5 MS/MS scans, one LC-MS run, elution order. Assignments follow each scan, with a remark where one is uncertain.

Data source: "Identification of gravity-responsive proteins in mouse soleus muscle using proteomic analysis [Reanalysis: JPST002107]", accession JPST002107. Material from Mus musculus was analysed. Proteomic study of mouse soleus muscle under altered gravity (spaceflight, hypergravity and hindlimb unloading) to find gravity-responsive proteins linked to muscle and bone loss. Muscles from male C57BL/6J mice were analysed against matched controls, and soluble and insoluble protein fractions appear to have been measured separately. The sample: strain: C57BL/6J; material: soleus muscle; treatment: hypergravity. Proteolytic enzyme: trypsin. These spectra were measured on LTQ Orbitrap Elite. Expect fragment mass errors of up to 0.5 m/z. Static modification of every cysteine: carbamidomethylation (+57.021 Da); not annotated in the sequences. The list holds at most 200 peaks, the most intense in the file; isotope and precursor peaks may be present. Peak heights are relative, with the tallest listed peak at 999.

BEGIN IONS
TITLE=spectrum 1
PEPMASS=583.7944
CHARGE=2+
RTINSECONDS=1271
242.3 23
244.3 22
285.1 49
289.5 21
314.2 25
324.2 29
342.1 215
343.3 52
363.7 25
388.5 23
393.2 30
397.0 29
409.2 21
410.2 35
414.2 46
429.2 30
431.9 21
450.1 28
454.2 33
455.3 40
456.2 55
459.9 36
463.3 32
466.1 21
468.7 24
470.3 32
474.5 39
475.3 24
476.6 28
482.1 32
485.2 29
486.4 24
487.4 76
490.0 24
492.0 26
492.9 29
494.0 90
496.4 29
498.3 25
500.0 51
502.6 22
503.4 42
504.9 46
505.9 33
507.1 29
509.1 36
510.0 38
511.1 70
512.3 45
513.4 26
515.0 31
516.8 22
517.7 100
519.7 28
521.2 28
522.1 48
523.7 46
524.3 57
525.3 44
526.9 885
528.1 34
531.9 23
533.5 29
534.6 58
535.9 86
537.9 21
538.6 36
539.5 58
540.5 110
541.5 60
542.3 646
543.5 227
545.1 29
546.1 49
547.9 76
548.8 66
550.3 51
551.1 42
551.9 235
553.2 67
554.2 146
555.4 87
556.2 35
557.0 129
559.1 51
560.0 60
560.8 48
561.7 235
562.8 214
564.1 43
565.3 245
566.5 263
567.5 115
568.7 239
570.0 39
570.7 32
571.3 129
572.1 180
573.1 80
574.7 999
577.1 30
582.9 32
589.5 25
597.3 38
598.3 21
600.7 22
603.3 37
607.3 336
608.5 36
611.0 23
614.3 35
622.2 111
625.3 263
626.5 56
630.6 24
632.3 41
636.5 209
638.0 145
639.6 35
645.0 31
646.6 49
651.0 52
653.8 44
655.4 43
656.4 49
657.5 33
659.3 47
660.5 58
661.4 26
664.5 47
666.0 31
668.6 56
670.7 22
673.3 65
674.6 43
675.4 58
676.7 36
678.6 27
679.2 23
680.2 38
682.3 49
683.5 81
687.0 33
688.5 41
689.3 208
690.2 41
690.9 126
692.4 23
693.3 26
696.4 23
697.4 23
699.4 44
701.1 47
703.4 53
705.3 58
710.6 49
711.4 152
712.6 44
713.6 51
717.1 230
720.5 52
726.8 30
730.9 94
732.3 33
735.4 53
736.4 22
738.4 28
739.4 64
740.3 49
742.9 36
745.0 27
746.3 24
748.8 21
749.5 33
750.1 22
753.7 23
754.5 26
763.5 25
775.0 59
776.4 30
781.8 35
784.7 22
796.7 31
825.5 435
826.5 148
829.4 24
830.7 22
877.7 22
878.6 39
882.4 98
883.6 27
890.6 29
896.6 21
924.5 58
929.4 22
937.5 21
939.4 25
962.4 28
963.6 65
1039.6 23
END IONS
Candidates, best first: {"GGP(ox)GGP(ox)GLP(ox)GPAGK": "more likely than not, 70%"}
Measured neutral mass: 1165.574 Da
Assigned peaks: 285.1 b4+, 342.1 b5+, 429.2 y5+, 526.9 y12++, 542.3 y6+, 543.5 y6+ 13C, 574.7 precursor-H2O++, 607.3 b8-H2O+, 608.5 b8-H2O+ 13C, 625.3 b8+, 626.5 b8+ 13C, 825.5 y9+, 826.5 y9+ 13C, 882.4 y10+

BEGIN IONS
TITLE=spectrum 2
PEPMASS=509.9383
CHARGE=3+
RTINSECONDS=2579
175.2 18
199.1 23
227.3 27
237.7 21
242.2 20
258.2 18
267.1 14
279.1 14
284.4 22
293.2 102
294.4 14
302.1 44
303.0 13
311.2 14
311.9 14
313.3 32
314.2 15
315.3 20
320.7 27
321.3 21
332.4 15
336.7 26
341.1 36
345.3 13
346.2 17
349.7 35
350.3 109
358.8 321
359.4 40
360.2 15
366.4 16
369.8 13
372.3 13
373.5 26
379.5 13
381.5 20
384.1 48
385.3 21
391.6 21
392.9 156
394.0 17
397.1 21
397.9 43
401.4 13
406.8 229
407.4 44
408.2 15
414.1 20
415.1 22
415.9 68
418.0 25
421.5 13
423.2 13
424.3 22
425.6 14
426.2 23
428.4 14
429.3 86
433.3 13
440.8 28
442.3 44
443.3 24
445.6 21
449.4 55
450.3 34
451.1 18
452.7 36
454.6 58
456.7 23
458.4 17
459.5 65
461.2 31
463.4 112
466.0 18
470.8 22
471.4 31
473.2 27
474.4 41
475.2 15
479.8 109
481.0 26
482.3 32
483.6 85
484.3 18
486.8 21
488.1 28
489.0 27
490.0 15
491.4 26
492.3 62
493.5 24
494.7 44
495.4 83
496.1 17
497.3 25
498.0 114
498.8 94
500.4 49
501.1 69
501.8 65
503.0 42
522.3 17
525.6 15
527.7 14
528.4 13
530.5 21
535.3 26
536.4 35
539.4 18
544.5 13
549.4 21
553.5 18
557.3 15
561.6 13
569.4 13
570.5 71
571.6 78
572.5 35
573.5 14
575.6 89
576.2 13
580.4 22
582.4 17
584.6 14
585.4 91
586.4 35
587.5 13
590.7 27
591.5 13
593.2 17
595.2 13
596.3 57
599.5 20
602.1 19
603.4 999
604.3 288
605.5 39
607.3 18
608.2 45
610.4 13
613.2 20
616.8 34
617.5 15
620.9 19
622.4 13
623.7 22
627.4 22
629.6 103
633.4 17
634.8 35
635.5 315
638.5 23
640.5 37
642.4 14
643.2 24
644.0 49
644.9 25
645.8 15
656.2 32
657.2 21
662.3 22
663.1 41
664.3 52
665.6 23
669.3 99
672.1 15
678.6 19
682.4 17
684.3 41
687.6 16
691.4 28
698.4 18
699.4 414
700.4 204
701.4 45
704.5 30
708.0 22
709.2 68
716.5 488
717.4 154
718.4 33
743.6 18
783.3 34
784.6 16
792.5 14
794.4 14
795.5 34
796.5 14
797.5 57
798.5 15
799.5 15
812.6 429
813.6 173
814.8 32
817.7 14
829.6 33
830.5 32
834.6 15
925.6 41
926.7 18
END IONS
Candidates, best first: {"KLAEQELIE(-h2o)TSER": "less likely, 35%", "KLAEQELIETSE(-h2o)R": "less likely, 25%", "KLAEQELIETS(-h2o)ER": "less likely, 15%", "KLAEQELIET(-h2o)SER": "less likely, 10%"}
The doubt is over which residue is modified.
Measured neutral mass: 1526.793 Da
Assigned peaks under the best match: 313.3 b3+, 358.8 y6++, 442.3 b4+, 463.4 b8++, 479.8 y8++, 492.3 y4+, 493.5 y4+ 13C, 585.4 y5-H2O+, 586.4 y5-H2O+ 13C, 603.4 y5+, 604.3 y5+ 13C, 699.4 b6+, 716.5 y6+, 717.4 y6+ 13C, 812.6 b7+, 813.6 b7+ 13C, 829.6 y7+, 925.6 b8+, 926.7 b8+ 13C

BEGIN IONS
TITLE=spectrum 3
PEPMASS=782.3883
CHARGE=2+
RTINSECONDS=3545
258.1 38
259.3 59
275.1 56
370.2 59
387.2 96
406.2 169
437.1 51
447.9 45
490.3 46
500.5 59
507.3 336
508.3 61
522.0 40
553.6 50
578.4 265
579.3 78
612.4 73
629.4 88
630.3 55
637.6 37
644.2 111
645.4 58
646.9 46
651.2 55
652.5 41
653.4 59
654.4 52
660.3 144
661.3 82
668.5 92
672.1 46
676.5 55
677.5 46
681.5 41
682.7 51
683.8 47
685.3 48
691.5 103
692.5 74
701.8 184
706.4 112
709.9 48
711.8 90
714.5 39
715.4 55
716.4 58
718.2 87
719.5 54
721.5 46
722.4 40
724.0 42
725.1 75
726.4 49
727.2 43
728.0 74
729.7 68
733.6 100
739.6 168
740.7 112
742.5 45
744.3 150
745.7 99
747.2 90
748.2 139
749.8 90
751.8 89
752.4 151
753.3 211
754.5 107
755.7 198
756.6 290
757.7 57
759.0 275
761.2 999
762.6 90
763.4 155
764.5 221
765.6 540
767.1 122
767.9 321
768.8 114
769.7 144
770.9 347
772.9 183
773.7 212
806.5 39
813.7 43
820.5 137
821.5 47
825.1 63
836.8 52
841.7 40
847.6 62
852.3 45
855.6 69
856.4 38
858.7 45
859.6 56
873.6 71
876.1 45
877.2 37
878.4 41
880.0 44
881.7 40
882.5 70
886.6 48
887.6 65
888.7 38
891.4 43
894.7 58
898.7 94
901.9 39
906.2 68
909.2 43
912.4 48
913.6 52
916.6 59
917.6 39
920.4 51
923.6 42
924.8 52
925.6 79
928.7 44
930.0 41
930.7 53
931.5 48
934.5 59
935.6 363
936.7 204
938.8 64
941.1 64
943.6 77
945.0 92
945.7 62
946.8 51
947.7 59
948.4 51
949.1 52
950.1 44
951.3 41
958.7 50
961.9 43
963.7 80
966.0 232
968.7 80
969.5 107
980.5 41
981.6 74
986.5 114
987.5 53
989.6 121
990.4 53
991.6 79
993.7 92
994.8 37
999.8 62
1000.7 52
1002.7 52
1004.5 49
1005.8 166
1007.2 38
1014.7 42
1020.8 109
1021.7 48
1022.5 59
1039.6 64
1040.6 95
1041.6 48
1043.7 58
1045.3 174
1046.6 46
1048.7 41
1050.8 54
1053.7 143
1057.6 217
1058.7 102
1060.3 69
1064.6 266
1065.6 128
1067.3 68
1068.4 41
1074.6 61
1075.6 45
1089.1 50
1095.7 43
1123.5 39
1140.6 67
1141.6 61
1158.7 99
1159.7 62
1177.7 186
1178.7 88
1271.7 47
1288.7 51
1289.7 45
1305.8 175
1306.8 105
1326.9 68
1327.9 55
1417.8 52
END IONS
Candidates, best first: {"SK(carb)QLEDELATMQK": "more likely than not, 75%", "(carb)-SKQLEDELATMQK": "less likely, 15%"}
The doubt is over which residue is modified.
Measured neutral mass: 1562.762 Da
Assigned peaks under the best match: 259.3 b2+, 370.2 b3-NH3+, 387.2 b3+, 406.2 y3+, 490.3 y4-NH3+, 507.3 y4+, 508.3 y4+ 13C, 578.4 y5+, 579.3 y5+ 13C, 612.4 b5-NH3+, 629.4 b5+, 691.5 y6+, 726.4 b6-H2O+, 744.3 b6+, 773.7 precursor-H2O++, 820.5 y7+, 821.5 y7+ 13C, 935.6 y8+, 936.7 y8+ 13C, 969.5 b8-NH3+, 986.5 b8+, 987.5 b8+ 13C, 1039.6 b9-H2O+, 1040.6 b9-NH3+, 1041.6 b9-NH3+ 13C, 1057.6 b9+, 1058.7 b9+ 13C, 1064.6 y9+, 1065.6 y9+ 13C, 1158.7 b10+, 1177.7 y10+, 1178.7 y10+ 13C, 1305.8 y11+, 1306.8 y11+ 13C, 1417.8 b12+

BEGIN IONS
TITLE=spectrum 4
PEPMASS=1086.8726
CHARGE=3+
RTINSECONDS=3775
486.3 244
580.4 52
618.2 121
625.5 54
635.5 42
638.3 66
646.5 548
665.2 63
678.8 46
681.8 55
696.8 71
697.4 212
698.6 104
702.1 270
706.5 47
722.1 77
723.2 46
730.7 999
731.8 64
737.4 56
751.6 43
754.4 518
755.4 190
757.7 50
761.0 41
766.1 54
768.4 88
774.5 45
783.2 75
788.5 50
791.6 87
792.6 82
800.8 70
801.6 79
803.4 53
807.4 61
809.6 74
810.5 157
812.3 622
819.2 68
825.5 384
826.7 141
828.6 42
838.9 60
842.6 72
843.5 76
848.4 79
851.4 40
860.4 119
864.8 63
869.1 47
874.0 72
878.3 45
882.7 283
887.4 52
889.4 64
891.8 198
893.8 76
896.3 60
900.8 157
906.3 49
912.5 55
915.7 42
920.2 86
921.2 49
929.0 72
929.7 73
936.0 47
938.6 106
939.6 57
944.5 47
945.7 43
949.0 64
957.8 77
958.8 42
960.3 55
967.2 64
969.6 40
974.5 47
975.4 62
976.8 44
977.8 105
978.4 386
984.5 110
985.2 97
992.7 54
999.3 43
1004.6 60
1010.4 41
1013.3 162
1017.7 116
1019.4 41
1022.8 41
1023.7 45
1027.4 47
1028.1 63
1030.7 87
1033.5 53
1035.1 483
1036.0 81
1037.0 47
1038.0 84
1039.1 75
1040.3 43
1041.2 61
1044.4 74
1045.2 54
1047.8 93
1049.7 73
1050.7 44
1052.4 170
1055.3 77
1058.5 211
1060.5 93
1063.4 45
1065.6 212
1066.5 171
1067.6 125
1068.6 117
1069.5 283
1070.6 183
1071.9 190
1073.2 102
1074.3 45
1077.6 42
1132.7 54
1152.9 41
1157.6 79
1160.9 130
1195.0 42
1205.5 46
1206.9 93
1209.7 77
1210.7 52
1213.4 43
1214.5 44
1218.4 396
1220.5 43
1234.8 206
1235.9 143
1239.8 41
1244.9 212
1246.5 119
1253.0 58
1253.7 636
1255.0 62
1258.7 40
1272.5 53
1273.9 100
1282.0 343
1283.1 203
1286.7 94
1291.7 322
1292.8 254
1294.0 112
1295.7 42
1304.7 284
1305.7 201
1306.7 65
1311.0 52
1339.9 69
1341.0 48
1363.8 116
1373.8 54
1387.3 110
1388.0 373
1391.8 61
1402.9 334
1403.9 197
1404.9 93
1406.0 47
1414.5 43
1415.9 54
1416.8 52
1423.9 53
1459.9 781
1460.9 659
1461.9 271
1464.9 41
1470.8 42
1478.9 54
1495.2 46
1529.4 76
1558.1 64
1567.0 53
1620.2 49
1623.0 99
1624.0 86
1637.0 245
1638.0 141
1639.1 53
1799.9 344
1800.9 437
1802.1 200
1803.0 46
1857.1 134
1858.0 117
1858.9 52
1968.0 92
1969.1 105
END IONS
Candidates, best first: unassigned
Measured neutral mass: 3257.596 Da

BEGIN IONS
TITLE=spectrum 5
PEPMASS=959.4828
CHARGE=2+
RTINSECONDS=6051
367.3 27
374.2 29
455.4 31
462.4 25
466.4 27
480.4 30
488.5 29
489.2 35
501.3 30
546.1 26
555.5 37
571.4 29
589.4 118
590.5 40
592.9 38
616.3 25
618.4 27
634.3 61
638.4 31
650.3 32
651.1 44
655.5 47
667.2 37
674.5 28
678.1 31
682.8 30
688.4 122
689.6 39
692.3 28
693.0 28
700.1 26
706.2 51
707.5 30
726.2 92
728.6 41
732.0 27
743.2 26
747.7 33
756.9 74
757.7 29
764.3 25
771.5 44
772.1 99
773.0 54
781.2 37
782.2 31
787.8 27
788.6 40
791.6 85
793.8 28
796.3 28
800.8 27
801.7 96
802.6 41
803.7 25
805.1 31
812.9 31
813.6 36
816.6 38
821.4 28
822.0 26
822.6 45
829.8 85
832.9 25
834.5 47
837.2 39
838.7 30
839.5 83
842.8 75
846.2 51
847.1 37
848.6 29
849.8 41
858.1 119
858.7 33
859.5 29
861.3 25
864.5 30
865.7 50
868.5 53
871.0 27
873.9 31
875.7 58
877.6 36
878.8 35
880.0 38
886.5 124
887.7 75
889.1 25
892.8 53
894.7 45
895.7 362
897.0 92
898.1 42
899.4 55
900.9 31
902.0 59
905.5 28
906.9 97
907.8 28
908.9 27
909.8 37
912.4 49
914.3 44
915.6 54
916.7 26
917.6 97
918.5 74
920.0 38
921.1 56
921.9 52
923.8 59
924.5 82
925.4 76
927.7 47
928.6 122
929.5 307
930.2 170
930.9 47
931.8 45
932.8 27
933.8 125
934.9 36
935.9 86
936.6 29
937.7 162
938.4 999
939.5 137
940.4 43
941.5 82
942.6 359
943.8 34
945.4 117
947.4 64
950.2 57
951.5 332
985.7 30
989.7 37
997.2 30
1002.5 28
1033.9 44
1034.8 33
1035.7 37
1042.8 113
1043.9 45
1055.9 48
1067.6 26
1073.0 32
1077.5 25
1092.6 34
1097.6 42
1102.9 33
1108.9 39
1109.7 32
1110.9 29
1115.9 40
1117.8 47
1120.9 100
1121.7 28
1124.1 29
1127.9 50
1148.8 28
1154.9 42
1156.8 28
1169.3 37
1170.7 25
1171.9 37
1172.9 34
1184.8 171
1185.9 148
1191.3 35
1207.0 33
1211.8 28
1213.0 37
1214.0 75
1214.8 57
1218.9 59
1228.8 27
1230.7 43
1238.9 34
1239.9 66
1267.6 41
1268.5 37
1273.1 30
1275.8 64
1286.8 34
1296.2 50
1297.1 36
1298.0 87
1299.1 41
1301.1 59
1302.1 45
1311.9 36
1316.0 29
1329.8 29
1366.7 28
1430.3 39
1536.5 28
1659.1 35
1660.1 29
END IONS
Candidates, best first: {"(carb)-CGDLEEELKIVTNNLK": "highly likely, 85%"}
Elemental formula: C80H136N22O30S
Share of listed intensity explained: 13%
Backbone bonds with an ion: 11 of 15
Measured neutral mass: 1916.951 Da
Order taken from the database: G2-D3, N14-L15
Assigned peaks: 374.2 y3+, 488.5 y4+, 489.2 b4+, 589.4 y5+, 590.5 y5+ 13C, 688.4 y6+, 689.6 y6+ 13C, 772.1 y13++, 801.7 y7+, 802.6 y7+ 13C, 829.8 y14++ or b14++, 858.1 y15++, 886.5 b15++, 929.5 y8+, 1042.8 y9+, 1043.9 y9+ 13C, 1230.7 b10+, 1329.8 b11+